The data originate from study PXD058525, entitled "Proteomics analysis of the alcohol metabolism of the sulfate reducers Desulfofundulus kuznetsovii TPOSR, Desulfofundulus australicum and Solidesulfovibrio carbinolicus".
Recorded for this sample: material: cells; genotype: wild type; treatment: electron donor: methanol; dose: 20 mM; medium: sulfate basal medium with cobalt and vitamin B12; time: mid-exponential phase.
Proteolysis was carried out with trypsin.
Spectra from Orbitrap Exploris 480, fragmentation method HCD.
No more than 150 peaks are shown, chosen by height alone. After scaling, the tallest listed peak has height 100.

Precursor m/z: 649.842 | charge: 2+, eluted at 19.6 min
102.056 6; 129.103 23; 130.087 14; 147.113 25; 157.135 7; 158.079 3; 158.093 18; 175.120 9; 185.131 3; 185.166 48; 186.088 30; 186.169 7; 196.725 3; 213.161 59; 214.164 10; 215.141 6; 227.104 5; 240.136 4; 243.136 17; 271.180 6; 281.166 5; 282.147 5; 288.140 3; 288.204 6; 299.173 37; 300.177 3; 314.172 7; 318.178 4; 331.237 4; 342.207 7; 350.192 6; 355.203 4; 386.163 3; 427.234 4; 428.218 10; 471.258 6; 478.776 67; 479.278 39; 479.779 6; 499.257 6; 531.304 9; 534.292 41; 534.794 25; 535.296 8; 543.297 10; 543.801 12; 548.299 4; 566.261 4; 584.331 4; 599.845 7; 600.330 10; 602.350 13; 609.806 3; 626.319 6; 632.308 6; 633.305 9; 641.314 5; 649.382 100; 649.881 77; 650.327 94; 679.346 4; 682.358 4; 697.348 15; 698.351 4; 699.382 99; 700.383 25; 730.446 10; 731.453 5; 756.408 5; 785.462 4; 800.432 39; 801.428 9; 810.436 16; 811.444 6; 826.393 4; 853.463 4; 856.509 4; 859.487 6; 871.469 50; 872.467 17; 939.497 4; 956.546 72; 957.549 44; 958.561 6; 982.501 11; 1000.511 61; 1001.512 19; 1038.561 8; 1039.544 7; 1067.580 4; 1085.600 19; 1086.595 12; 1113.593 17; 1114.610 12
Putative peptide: NALEATPAGGEIR
Confidence: 0.99
Molecular formula: C54H91N17O20
Share of listed intensity explained: 36%
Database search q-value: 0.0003
From protein: Sensor histidine kinase (C3Y92_04185, A0A4P6HH90)
Protein positions: 288-300
Neutral mass: 1297.669 Da
Residues whose order the peaks leave open: N1-A2, A8-E11
What each peak is:
y1	175.120
y2	288.204
y7	699.382
y7++	350.192
y8	800.432
y9	871.469
y10	1000.511
y11	1113.593
b2	186.088
b3	299.173
b4	428.218
b5	499.257
b7	697.348
y7-NH3	682.358
y9-H2O	853.463
y9-H2O++	427.234
y10-H2O	982.501
y11-H2O++	548.299
b3-H2O	281.166
b3-NH3	282.147
b7-H2O	679.346
a2	158.093
a3	271.180
a5	471.258
int AL-CO	157.135
int AL	185.131
int LE-CO	215.141
int LE	243.136
int ALE	314.172
Imm-E	102.056
b3 13C	300.177
b7 13C	698.351
y7 13C	700.383
y8 13C	801.428
y9 13C	872.467
y10 13C	1001.512